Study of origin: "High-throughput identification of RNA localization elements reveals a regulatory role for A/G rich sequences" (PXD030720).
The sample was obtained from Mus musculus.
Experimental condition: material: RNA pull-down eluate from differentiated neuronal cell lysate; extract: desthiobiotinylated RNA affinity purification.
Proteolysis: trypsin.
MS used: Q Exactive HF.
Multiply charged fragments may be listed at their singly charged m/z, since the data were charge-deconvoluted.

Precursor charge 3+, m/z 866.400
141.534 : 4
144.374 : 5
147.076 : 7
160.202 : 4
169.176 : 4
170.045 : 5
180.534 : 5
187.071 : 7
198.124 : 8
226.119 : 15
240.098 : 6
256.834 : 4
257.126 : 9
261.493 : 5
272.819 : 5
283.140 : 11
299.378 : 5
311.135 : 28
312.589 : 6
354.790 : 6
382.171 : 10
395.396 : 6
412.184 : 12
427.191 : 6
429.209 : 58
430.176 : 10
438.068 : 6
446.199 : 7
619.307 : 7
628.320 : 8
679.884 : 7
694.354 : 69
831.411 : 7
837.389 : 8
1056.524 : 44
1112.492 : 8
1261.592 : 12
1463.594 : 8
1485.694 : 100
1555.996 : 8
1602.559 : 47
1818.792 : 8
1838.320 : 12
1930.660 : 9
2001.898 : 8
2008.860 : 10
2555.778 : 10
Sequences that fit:
1. QQAAYYAQTSPQGM[Oxidation]PQHPPAPQGQ [90%]
Calculated mass: 2596.1765 Da
Explained intensity: 65%
Protein's organism: Mus musculus
Observed mass: 2596.178 Da
Residues the ladder does not order: A3-Q8, T9-S10, P11-M14, P15-Q16, P18-A20, P21-G23
Interpreted peaks:
147.076 y_1
187.071 y_2-17
198.124 int PQ-28
226.119 int PQ
240.098 b_2-17
257.126 b_2
283.140 int PQG
311.135 b_3-17
382.171 b_4-17
412.184 y_4-17
429.209 y_4
430.176 int PQGM[Oxidation]
628.320 int PQHPPA
694.354 y_7
831.411 y_8
837.389 y_16^2
1056.524 y_10
1112.492 b_10
1485.694 y_14